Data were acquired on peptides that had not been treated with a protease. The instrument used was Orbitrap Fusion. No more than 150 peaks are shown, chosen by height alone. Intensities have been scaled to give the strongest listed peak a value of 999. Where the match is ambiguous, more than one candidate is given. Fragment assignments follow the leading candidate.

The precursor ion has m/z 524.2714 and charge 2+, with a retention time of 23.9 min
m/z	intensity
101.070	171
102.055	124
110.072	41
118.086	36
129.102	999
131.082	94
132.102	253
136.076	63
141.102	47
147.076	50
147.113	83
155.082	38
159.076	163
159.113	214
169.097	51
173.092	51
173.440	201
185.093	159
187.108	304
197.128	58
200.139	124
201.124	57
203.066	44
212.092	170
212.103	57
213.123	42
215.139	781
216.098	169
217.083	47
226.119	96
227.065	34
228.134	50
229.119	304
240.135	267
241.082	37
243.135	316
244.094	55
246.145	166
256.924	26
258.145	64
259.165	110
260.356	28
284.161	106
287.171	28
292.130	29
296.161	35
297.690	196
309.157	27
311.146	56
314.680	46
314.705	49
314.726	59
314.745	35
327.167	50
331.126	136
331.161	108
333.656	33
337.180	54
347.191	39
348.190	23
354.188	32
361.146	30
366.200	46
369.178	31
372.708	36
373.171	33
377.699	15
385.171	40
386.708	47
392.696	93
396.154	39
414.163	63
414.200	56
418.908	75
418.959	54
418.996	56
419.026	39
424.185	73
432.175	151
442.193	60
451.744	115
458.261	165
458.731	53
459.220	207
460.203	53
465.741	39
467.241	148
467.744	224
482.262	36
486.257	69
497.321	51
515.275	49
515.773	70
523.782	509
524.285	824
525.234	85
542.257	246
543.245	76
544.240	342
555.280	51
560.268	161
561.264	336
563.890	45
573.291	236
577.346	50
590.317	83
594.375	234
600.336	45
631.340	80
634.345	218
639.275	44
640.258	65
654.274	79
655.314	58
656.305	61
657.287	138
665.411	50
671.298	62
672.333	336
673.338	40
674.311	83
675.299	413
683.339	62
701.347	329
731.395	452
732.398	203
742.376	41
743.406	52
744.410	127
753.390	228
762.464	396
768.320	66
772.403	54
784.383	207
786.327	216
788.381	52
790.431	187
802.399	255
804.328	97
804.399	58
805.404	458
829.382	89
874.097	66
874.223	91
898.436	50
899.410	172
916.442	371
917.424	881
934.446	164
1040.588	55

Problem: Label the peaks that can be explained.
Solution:
  132.10 y1 +I
  246.15 y2 +N
  347.19 y3 +T
  805.40 y7
  934.45 y8 +E
  243.14 b2 +LE
  458.26 b4 +KS
  573.29 b5 +D
  701.35 b6 +Q
  802.40 b7 +T
  916.44 b8 +N
  458.73 b8++
  228.13 y2-H2O
  229.12 y2-NH3
  788.38 y7-NH3
  917.42 y8-NH3
  459.22 y8-NH3++
  555.28 b5-H2O
  683.34 b6-H2O
  784.38 b7-H2O
  392.70 b7-H2O++
  898.44 b8-H2O
  899.41 b8-NH3
  215.14 a2
  331.13 SDQ internal
  331.16 KSD internal
  432.18 SDQT internal
  460.20 EKSD internal
  101.07 immonium Q
  102.06 immonium E

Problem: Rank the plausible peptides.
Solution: LEKSDQTNI - confident